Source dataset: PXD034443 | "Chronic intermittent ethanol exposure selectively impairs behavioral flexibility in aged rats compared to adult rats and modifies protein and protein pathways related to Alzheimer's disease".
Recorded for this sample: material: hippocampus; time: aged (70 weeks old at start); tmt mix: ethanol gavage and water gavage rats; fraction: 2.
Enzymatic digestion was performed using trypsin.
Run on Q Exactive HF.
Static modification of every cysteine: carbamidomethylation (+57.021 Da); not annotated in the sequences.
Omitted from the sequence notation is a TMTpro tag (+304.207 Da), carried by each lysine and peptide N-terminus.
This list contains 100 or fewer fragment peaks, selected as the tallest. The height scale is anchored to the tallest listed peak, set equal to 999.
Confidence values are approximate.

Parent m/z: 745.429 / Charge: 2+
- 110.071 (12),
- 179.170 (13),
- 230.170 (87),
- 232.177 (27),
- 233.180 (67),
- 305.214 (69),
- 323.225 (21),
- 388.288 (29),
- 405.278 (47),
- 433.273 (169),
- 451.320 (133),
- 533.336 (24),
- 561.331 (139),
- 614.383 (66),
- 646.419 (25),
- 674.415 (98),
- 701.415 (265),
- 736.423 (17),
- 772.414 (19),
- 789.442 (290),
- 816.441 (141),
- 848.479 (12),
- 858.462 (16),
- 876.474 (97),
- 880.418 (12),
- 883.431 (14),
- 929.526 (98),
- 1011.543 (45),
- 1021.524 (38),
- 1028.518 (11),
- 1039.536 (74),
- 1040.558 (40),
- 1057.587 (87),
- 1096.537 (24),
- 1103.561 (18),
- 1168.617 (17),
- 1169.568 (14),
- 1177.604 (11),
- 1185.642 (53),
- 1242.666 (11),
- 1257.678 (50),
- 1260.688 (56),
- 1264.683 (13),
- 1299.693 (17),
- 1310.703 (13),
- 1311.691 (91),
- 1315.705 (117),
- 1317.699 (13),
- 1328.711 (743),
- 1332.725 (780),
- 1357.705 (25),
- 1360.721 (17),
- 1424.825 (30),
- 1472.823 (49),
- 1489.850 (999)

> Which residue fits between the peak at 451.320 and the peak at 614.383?
The step is 163.063; tyrosine (Y) has residue mass 163.063 and matches it.

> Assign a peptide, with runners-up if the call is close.
QQLDSYK, probability 99%

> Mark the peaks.
  1489.850 precursor
  789.442 b4
  701.415 y3
  433.273 b1
  816.441 y4
  561.331 b2
  451.320 y1
  674.415 b3
  929.526 y5
  876.474 b5
  1057.587 y6
  1039.536 b6
  305.214 intact tag
  614.383 y2
  405.278 a1
  1011.543 a6
  1040.558 y6-NH3
  1021.524 b6-H2O
  646.419 a3
  533.336 a2
  772.414 b4-NH3
  736.423 precursor-H2O 2+
  858.462 b5-H2O
  848.479 a5

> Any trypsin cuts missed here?
Zero.

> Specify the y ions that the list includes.
y1, y2, y3, y4, y5 and y6.

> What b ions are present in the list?
b1, b2, b3, b4, b5 and b6.